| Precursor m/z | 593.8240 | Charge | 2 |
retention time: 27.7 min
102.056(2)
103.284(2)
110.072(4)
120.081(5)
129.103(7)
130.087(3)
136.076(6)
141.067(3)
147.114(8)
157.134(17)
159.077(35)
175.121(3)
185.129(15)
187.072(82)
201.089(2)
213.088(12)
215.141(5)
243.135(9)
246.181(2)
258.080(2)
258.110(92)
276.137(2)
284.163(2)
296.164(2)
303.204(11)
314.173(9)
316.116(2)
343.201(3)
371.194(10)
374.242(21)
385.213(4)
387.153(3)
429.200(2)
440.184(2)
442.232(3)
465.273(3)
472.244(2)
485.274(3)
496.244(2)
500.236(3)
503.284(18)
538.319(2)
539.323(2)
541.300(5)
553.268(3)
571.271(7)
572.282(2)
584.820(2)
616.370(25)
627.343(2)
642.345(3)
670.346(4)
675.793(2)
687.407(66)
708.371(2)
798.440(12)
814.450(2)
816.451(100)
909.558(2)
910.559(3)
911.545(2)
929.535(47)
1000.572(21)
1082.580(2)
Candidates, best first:
* DAALEALEAGVK [99%]
PTMs: none
Chemical formula: C51H87N13O19
Precursor error: +7.9 ppm
Bonds covered: 10 of 11
From protein: Succinate--CoA ligase [ADP-forming] subunit alpha (sucD, A0A8S0VX09)
Residues: 80-91
Protein's organism: Acididesulfobacillus acetoxydans
Neutral mass: 1185.633 Da
Matched peaks: [(816.451, "y8+"), (258.110, "b3+"), (187.072, "b2+"), (687.407, "y7+"), (929.535, "y9+"), (159.077, "a2+"), (616.370, "y6+"), (374.242, "y4+"), (1000.572, "y10+"), (503.284, "y5+"), (157.134, "AL-CO internal"), (185.129, "AL internal"), (798.440, "y8-H2O+"), (303.204, "y3+"), (371.194, "b4+"), (243.135, "LE internal"), (314.173, "ALE internal"), (147.114, "y1+"), (129.103, "y1-H2O+"), (571.271, "b6+"), (215.141, "LE-CO internal"), (385.213, "AALE internal"), (130.087, "y1-NH3+"), (553.268, "b6-H2O+"), (343.201, "a4+"), (500.236, "b5+"), (485.274, "y5-H2O+"), (465.273, "y9++"), (102.056, "immonium E"), (246.181, "y2+"), (296.164, "ALE-H2O internal"), (472.244, "a5+"), (201.089, "EA internal"), (584.820, "precursor-H2O++")]

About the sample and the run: Sample origin: Acididesulfobacillus acetoxydans. Experimental condition: strain: DSM 29876; material: cells; medium: anoxic basal medium with glycerol and yeast extract; time: mid-exponential phase; treatment: nitrate as electron acceptor (20 mM nitrate). Proteolytic enzyme: trypsin. Run on Orbitrap Exploris 480, fragmented with HCD.